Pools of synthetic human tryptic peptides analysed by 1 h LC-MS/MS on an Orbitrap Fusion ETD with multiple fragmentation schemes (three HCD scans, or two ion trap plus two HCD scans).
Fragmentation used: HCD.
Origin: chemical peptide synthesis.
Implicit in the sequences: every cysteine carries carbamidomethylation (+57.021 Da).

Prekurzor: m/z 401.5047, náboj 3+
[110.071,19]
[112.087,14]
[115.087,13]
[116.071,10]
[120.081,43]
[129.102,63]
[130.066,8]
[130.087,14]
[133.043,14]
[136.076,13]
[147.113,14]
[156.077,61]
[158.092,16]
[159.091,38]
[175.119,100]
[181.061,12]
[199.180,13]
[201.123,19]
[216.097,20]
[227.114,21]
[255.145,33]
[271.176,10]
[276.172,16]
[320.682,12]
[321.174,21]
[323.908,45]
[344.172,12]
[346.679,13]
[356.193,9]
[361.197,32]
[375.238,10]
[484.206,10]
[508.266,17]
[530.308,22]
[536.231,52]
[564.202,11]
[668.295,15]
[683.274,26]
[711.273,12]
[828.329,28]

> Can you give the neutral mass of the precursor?
The neutral mass is 1201.492 Da, from (m/z − 1.00728) × 3.

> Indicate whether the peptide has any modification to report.
No modification to report.

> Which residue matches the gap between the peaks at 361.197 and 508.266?
The peaks are 147.069 apart, matching phenylalanine (F) with residue mass 147.068.

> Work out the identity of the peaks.
  175.119 y1+ +R
  361.197 y2+ +W
  508.266 y3+ +F
  668.295 y4+ +C
  828.329 y5+ +C
  536.231 y7++ +SR
  158.092 y1-NH3+
  344.172 y2-NH3+
  484.206 y6-NH3++
  564.202 internal SRCC
  112.087 imm R-NH3
  120.081 imm F
  133.043 imm C(cam)
  159.091 imm W

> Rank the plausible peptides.
MSRCCFWR
Match probability: 99%
Other contenders: none

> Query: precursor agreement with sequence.
Calculation gives m/z 401.5054, hence an error of -1.7 ppm.

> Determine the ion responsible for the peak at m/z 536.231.
m/z 536.231: y7++, the last 7 residues (SRCCFWR), charge 2+.

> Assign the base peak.
The ion observed at m/z 175.119 is y1+. It represents the last residue (R), charge 1+.